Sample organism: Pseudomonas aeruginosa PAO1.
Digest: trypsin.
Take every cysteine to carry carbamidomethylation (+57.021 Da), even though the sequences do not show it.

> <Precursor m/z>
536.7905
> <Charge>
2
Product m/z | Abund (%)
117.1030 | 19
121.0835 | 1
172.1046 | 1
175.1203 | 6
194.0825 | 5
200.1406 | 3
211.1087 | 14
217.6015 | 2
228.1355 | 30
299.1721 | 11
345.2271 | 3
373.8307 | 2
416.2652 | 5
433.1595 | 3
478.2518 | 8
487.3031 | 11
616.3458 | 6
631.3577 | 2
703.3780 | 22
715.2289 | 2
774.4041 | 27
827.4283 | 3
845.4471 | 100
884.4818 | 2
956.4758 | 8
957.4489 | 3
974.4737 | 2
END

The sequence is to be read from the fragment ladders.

A precursor at m/z 536.7905 with charge 2+ means a neutral mass of 1071.566 Da.

Here is the y series, read from the C-terminus and starting from water plus a proton (19.018):
y1 175.1203: +156.1025 = R
y3 345.2271: +170.1068 = a gap (could be A + V, or G + L/I, in either order)
y4 416.2652: +71.0381 = A
y5 487.3031: +71.0379 = A
y6 616.3458: +129.0427 = E
y7 703.3780: +87.0322 = S
y9 845.4471: +142.0691 = maybe A + A
Subtract the last y ion from the whole peptide (MH+): 227.13 = a gap (could be A + R, or L/I + N, or Q + V, in either order)

Start at 1.007 (a proton) and follow the b series from the N-terminus:
b2 228.1355: +227.1282 = a gap (could be A + R, or L/I + N, or Q + V, in either order)
b3 299.1721: +71.0366 = A

Between the cleavages of b 299.1721 and y 703.3780, by the precursor mass: 71.03 = A

These singly charged ions give only part of the sequence: <227.1282>AASEAA<170.1068>R.

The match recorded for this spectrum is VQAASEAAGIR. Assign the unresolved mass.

227.1282 Da is VQ, whose residues add up to 227.127.
170.1068 Da is GI, whose residues add up to 170.106.
The peptide's calculated mass is 1071.567 Da.

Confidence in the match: 99%
Fragment matches: y1 = 175.1203; a2 = 200.1406; b2-NH3 = 211.1087; b2 = 228.1355; b3 = 299.1721; y3 = 345.2271; y4 = 416.2652; y10-H2O++ = 478.2518; y5 = 487.3031; y6 = 616.3458; y7 = 703.3780; y9 = 845.4471; y10-NH3 = 956.4758